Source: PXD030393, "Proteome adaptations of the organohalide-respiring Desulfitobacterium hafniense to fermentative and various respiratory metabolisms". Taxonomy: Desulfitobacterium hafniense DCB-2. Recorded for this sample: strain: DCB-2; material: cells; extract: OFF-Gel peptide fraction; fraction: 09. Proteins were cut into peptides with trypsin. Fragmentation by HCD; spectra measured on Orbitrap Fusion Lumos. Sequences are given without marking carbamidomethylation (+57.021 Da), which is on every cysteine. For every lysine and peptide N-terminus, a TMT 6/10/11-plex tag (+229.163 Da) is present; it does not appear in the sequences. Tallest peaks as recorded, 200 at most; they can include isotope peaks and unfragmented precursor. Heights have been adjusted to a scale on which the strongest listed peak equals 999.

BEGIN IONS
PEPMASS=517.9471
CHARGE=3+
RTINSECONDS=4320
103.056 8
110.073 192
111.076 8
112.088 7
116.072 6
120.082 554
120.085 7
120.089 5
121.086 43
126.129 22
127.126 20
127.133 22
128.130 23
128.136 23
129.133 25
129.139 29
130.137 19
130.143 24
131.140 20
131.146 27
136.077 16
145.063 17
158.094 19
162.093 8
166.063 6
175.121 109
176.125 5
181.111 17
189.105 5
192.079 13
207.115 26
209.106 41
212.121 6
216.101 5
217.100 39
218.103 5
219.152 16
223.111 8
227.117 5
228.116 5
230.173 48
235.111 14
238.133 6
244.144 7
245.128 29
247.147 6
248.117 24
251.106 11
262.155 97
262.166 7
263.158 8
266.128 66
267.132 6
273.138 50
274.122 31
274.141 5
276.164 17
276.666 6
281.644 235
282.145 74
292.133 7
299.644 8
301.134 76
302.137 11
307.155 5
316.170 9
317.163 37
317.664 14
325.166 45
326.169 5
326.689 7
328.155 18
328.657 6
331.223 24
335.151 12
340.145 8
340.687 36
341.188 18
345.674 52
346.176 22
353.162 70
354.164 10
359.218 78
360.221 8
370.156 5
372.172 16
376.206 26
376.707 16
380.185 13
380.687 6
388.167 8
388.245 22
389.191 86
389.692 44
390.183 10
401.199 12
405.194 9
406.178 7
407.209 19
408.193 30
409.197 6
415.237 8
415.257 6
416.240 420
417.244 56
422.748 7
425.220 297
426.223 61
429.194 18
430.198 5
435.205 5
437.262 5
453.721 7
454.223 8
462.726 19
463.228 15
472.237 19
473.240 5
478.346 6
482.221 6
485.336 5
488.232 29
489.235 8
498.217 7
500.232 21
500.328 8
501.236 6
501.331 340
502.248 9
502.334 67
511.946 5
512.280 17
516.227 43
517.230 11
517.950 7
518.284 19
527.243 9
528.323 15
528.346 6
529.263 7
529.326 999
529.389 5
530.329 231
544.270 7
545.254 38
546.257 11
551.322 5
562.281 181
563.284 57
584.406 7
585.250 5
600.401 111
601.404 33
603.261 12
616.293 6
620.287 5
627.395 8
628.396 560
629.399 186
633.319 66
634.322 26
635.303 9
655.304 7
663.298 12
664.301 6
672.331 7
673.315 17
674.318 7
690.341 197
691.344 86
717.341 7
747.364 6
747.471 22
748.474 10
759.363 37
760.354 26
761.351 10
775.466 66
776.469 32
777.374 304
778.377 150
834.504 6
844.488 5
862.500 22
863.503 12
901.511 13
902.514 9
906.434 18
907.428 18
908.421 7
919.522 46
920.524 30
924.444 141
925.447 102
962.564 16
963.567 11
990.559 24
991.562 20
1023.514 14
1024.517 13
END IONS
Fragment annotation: 175.12 [y1 +R] | 262.16 [y2 +S] | 425.22 [y3 +Y] | 562.28 [y4 +H] | 281.64 [y4^2] | 633.32 [y5 +A] | 317.16 [y5^2] | 690.34 [y6 +G] | 345.67 [y6^2] | 777.37 [y7 +S] | 389.19 [y7^2] | 924.44 [y8 +F] | 462.73 [y8^2] | 1023.51 [y9 +V] | 359.22 [b1 +E] | 416.24 [b2 +G] | 529.33 [b3 +L] | 628.40 [b4 +V] | 775.47 [b5 +F] | 862.50 [b6 +S] | 919.52 [b7 +G] | 990.56 [b8 +A] | 158.09 [y1-17] | 244.14 [y2-18] | 245.13 [y2-17] | 407.21 [y3-18] | 408.19 [y3-17] | 544.27 [y4-18] | 545.25 [y4-17] | 616.29 [y5-17] | 672.33 [y6-18] | 673.32 [y6-17] | 759.36 [y7-18] | 760.35 [y7-17] | 380.19 [y7-18^2] | 906.43 [y8-18] | 453.72 [y8-18^2] | 844.49 [b6-18] | 901.51 [b7-18] | 331.22 [a1] | 388.25 [a2] | 501.33 [a3] | 600.40 [a4] | 747.47 [a5] | 834.50 [a6] | 962.56 [a8] | 511.95 [parent-18^3] | 517.95 [parent^3] | 145.06 [SG internal] | 181.11 [AH-28 internal] | 207.12 [FS-28 internal] | 209.11 [AH internal] | 216.10 [SGA internal] | 217.10 [FS-18 internal] | 219.15 [VF-28 internal] | 223.11 [YS-28 internal] | 235.11 [FS internal] | 247.15 [VF internal] | 251.11 [YS internal] | 266.13 [GAH internal] | 273.14 [HY-28 internal] | 274.12 [FSG-18 internal] | 292.13 [FSG internal] | 301.13 [HY internal] | 353.16 [SGAH internal] | 370.16 [HYS-18 internal] | 372.17 [AHY internal] | 388.17 [HYS internal] | 429.19 [GAHY internal] | 110.07 [imm. H] | 112.09 [imm. R-17] | 120.08 [imm. F] | 136.08 [imm. Y] | 230.17 [intact tag] | 126.13 [reporter] | 127.13 [reporter] | 127.13 [reporter] | 128.13 [reporter] | 128.14 [reporter] | 129.13 [reporter] | 129.14 [reporter] | 130.14 [reporter] | 130.14 [reporter] | 131.14 [reporter] | 131.15 [reporter] | 111.08 [imm. H+i] | 121.09 [imm. F+i] | 176.13 [y1+i] | 218.10 [FS-18 internal+i] | 263.16 [y2+i] | 267.13 [GAH internal+i] | 274.14 [HY-28 internal+i] | 282.15 [y4^2+i] | 302.14 [HY internal+i] | 317.66 [y5^2+i] | 346.18 [y6^2+i] | 354.16 [SGAH internal+i] | 360.22 [b1+i] | 380.69 [y7-18^2+i] | 389.69 [y7^2+i] | 409.20 [y3-17+i] | 417.24 [b2+i] | 426.22 [y3+i] | 430.20 [GAHY internal+i] | 454.22 [y8-18^2+i] | 463.23 [y8^2+i] | 502.33 [a3+i] | 530.33 [b3+i] | 546.26 [y4-17+i] | 563.28 [y4+i] | 601.40 [a4+i] | 629.40 [b4+i] | 634.32 [y5+i] | 674.32 [y6-17+i] | 691.34 [y6+i] | 748.47 [a5+i] | 761.35 [y7-17+i] | 776.47 [b5+i] | 778.38 [y7+i] | 863.50 [b6+i] | 902.51 [b7-18+i] | 920.52 [b7+i] | 925.45 [y8+i] | 963.57 [a8+i] | 991.56 [b8+i] | 1024.52 [y9+i]
Best candidate: EGLVFSGAHYSR
How sure: 99%
Mods: only the fixed ones
Elemental formula: C67[13C]4H107N18[15N]O20
Monoisotopic mass: 1550.8044 Da
Backbone bonds with an ion: 11 of 11
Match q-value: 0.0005
Organism: Desulfitobacterium hafniense
Precursor neutral mass: 1550.819 Da